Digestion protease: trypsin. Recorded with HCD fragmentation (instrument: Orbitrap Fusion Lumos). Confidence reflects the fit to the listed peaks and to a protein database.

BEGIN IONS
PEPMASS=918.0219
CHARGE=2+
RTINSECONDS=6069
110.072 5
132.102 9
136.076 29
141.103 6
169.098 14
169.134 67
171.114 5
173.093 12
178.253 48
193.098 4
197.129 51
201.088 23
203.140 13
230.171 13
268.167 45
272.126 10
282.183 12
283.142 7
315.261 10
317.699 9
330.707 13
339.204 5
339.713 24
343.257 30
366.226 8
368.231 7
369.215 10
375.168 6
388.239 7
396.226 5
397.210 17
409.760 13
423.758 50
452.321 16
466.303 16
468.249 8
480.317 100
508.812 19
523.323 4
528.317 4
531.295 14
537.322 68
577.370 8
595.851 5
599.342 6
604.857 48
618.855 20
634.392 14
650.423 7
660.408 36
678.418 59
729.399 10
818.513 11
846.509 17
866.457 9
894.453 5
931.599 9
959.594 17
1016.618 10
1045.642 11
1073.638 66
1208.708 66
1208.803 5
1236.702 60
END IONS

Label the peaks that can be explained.
y1 +L 132.10
y2 +A 203.14
y6 599.34
b1 +[TMT6plex]-L 343.26
b2 +H 480.32
b3 +P 577.37
b4 +T 678.42
b6 +PA 846.51
b7 +L 959.59
b8 +G 1016.62
b8²⁺ 508.81
b9 +G 1073.64
b9²⁺ 537.32
b10 +Y 1236.70
b10²⁺ 618.86
b4-H2O 660.41
b9-H2O²⁺ 528.32
a1 315.26
a2 452.32
a4 650.42
a6 818.51
a7 931.60
a9 1045.64
a10 1208.71
internal-PA-CO 141.10
internal-PA 169.10
internal-PV-CO 169.13
internal-LG 171.11
internal-AE-CO 173.09
internal-PV 197.13
internal-AE 201.09
internal-PVA 268.17
internal-AEA 272.13
internal-PAL 282.18
internal-PALG 339.20
internal-GGYP 375.17
internal-PALGG 396.23
internal-PVAE 397.21
internal-PVAEA 468.25
imm(H) 110.07
imm(Y) 136.08
intact tag 230.17

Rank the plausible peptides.
[TMT6plex]-LHPTPALGGYPVAEAL
Assignment confidence: 0.99

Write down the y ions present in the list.
y1, y2 and y6.

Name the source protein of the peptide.
isochorismate synthase (Dhaf_0469, B8FTY7), residues 296 to 311.

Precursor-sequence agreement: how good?
Computed m/z 918.0169, giving +5.5 ppm error.